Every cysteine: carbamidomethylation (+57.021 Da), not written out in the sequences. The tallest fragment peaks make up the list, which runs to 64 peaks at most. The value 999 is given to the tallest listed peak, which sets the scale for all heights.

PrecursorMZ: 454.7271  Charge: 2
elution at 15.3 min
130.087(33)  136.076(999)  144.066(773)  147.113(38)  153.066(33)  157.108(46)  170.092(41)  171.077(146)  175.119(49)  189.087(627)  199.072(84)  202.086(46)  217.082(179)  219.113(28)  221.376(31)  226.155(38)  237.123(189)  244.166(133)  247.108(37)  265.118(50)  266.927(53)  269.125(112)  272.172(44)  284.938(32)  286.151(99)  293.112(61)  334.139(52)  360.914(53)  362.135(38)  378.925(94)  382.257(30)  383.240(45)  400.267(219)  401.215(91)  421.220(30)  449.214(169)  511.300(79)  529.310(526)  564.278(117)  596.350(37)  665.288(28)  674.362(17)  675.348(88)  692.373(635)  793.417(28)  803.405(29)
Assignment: DTYERPK
Posterior probability: 0.99
Modified residues: none
Molecular formula: C39H61N11O14
Share of listed intensity explained: 70%
Bond coverage: 6 of 6
Precursor neutral mass: 907.440 Da
Termini: one end was not made by the enzyme
Annotation: 130.087 [y1-NH3], 136.076 [immonium Y], 147.113 [y1], 189.087 [a2], 199.072 [b2-H2O], 217.082 [b2], 226.155 [y2-H2O], 237.123 [internal TY-CO], 244.166 [y2], 247.108 [internal TY-H2O], 265.118 [internal TY], 286.151 [internal ER], 293.112 [internal YE], 362.135 [b3-H2O], 382.257 [y3-H2O], 383.240 [y3-NH3], 400.267 [y3], 449.214 [internal YER], 511.300 [y4-H2O], 529.310 [y4], 665.288 [b5], 674.362 [y5-H2O], 675.348 [y5-NH3], 692.373 [y5], 793.417 [y6]

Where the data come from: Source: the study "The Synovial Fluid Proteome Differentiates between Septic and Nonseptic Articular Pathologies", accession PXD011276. The sample derives from Equus caballus. Sample conditions: material: synovial fluid; health: osteochondrosis; extract: ProteoMiner low-abundance protein enrichment, on-bead tryptic digest. Peptides were generated by digestion with trypsin. Mass spectrometer: Q Exactive.